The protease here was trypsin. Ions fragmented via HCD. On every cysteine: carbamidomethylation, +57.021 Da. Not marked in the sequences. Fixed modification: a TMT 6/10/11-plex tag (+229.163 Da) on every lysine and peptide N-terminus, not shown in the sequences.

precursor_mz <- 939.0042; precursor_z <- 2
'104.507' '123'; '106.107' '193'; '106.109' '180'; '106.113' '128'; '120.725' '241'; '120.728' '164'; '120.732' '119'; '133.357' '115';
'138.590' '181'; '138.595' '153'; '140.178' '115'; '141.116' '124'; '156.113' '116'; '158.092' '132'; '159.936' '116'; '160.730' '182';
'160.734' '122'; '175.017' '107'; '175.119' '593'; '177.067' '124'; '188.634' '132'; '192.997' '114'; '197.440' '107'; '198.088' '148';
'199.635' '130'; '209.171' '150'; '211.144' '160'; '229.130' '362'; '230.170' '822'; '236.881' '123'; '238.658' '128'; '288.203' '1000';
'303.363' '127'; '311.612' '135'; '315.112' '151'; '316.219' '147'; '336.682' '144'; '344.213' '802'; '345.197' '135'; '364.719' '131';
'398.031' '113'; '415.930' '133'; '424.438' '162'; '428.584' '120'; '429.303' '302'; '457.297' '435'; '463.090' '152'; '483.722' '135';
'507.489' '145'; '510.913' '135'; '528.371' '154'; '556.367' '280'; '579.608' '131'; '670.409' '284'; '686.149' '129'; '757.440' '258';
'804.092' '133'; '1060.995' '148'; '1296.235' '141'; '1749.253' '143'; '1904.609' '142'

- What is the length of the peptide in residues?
  Residues: 14.

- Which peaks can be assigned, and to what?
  {"y(1) +R": 175.119, "y(2) +L": 288.203, "b(1) +N": 344.213, "b(2) +L": 457.297, "b(3) +V": 556.367, "b(4) +N": 670.409, "b(5) +S": 757.440, "y(1)-17": 158.092, "a(1)": 316.219, "a(2)": 429.303, "a(3)": 528.371, "tag ion": 230.170}

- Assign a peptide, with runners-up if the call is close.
  #1 NLVNSLNTLEM(+15.99)DLR (confidence 99%)

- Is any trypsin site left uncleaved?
  No missed sites.